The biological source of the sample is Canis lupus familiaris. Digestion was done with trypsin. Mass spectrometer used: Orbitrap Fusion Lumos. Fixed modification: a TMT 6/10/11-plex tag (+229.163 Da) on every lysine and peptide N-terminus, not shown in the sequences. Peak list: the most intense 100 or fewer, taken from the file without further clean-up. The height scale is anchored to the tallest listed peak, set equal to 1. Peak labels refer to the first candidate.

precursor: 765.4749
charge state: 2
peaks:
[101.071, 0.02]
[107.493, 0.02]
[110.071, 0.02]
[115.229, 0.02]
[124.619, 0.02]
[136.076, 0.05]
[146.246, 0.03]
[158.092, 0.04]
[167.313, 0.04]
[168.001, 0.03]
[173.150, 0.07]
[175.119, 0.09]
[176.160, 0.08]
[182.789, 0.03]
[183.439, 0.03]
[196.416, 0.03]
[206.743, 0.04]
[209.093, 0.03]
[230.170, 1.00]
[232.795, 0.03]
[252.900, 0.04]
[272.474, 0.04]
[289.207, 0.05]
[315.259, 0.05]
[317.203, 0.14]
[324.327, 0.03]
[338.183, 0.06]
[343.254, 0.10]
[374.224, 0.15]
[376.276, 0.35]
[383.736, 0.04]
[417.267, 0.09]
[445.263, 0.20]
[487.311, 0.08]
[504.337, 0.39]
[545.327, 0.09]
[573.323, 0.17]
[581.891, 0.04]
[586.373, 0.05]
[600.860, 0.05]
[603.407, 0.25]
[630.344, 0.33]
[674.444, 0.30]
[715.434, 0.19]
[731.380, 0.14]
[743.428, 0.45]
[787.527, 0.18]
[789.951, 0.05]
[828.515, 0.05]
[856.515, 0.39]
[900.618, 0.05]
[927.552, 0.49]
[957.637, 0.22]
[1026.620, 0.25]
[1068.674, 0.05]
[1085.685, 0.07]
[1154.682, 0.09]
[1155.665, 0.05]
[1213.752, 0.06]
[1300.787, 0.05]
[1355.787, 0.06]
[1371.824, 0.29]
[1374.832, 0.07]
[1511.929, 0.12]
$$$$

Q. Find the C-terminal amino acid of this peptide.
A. K, that is, lysine.

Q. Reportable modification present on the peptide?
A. No reportable modification.

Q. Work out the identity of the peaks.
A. [(376.276, "y1 +K"), (504.337, "y2 +Q"), (603.407, "y3 +V"), (674.444, "y4 +A"), (787.527, "y5 +L"), (900.618, "y6 +L"), (957.637, "y7 +G"), (1085.685, "y8 +Q"), (1213.752, "y10 +GA"), (317.203, "b1 +S"), (374.224, "b2 +G"), (445.263, "b3 +A"), (573.323, "b4 +Q"), (630.344, "b5 +G"), (743.428, "b6 +L"), (856.515, "b7 +L"), (927.552, "b8 +A"), (1026.620, "b9 +V"), (1154.682, "b10 +Q"), (487.311, "y2-17"), (586.373, "y3-17"), (1068.674, "y8-17"), (289.207, "a1"), (417.267, "a3"), (545.327, "a4"), (715.434, "a6"), (828.515, "a7"), (101.071, "imm(Q)"), (230.170, "tag ion")]

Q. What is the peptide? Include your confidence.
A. {"SGAQGLLAVQK": "confident"}